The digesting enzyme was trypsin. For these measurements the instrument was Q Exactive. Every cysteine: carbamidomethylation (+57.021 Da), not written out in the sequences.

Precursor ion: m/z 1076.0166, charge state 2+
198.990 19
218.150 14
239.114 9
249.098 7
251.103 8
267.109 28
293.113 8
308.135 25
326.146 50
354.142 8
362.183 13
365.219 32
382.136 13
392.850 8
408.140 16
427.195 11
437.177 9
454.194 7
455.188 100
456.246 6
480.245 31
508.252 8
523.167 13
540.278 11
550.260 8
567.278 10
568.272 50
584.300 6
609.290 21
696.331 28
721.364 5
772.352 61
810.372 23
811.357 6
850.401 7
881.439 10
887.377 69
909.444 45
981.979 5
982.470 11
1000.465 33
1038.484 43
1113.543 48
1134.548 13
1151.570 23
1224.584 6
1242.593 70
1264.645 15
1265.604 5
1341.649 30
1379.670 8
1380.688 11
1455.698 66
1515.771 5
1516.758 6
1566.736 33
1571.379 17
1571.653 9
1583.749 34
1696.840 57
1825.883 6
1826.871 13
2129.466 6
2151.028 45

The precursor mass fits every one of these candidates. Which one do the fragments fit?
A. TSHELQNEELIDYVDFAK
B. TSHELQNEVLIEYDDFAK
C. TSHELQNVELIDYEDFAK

C = TSHELQNVELIDYEDFAK. Matched b and y ion counts: 14 for A, 20 for B and 25 for C.

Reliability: very high
Fragment annotation: y2+ = 218.150, HE-CO internal = 239.114, HE-H2O internal = 249.098, HE internal = 267.109, YE internal = 293.113, b3-H2O+ = 308.135, b3+ = 326.146, SHE internal = 354.142, y3+ = 365.219, DYE internal = 408.140, a4+ = 427.195, b4-H2O+ = 437.177, b4+ = 455.188, NVEL internal = 456.246, y4+ = 480.245, HELQ internal = 508.252, DYED internal = 523.167, a5+ = 540.278, b5-H2O+ = 550.260, b10-H2O++ = 567.278, b5+ = 568.272, y5+ = 609.290, b6+ = 696.331, y6+ = 772.352, b7+ = 810.372, y7+ = 887.377, b8+ = 909.444, y16++ = 981.979, y8+ = 1000.465, b9+ = 1038.484, y9+ = 1113.543, b10-NH3+ = 1134.548, b10+ = 1151.570, y10-H2O+ = 1224.584, y10+ = 1242.593, b11+ = 1264.645, y11+ = 1341.649, b12+ = 1379.670, y12+ = 1455.698, y13-NH3+ = 1566.736, y13+ = 1583.749, y14+ = 1696.840, y15+ = 1825.883, y15+ iso1 = 1826.871, prec+ = 2151.028